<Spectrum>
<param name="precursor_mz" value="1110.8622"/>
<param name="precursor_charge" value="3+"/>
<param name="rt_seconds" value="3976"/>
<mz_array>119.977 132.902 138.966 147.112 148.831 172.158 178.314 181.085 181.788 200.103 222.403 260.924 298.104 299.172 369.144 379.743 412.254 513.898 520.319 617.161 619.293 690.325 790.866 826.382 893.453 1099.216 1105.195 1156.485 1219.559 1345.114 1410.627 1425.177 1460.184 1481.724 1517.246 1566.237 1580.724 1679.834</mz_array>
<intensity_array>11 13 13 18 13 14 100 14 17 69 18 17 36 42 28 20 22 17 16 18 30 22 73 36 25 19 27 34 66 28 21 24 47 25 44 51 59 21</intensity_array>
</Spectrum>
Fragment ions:
  147.112 y1
  298.104 y2
  369.144 y3
  619.293 y5
  690.325 y6
  1156.485 y9
  1580.724 y13
  790.866 y13++
  826.382 y14++
  1219.559 y22++
  1345.114 y24++
  1410.627 y25++
  1460.184 y26++
  1566.237 y28++
  200.103 b2
  299.172 b3
  412.254 b4
  893.453 b8
  1679.834 b16
  1425.177 b26++
  1481.724 b27++
  1517.246 b28++
  1105.195 parent-NH3+++
ID: AQVIVMNHPGQIGNGYAPVLDC[Nethylmaleimide]HTAHIAC[Trioxidation]K - medium
Measured neutral mass: 3329.565 Da

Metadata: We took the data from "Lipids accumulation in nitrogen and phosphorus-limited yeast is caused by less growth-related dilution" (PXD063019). Organisms in this study: Yarrowia lipolytica and Rhodotorula toruloides. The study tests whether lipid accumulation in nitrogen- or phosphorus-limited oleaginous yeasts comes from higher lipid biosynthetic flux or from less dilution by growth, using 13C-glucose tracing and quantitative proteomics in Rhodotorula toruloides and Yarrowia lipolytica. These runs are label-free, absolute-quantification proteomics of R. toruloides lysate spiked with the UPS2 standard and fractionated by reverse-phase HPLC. Peptides were generated by digestion with trypsin. Fragment ions were generated by HCD.